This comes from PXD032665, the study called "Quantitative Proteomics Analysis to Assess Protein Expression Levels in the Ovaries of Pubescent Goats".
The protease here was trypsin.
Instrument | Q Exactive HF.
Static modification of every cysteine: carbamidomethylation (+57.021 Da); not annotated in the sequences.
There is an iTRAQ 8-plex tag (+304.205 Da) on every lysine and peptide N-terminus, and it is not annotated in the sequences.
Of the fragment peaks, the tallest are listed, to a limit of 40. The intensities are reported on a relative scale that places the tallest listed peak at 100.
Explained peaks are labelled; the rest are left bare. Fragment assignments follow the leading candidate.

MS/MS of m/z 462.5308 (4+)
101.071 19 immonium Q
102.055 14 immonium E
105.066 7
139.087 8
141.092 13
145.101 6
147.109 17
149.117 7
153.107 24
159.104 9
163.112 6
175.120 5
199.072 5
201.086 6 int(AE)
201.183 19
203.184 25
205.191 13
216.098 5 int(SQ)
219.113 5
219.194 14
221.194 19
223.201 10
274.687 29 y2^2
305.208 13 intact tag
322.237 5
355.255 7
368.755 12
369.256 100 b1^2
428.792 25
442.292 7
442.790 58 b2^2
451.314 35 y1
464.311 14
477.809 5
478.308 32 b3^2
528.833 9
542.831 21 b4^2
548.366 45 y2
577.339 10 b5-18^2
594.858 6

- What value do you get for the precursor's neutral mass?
  It comes to 1846.094 Da, via (m/z − 1.00728) × 4.

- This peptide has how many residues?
  It has 8 residues.

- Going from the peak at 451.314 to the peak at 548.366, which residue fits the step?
  Observed 97.052, residue mass 97.053, matched to proline (P).

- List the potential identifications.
  KFAESQPK
Conf.: 99%

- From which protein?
  Speckle targeted PIP5K1A-regulated poly(A) polymerase (A0A8C2PE27), residues 1188 to 1195 (shared; other genes: 5).

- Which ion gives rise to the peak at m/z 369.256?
  Ion: b1^2. m/z: 369.256. Corresponds to the first residue (K), charge 2+.

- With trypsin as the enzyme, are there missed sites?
  1 altogether: after K1.

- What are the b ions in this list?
  b1, b2, b3 and b4.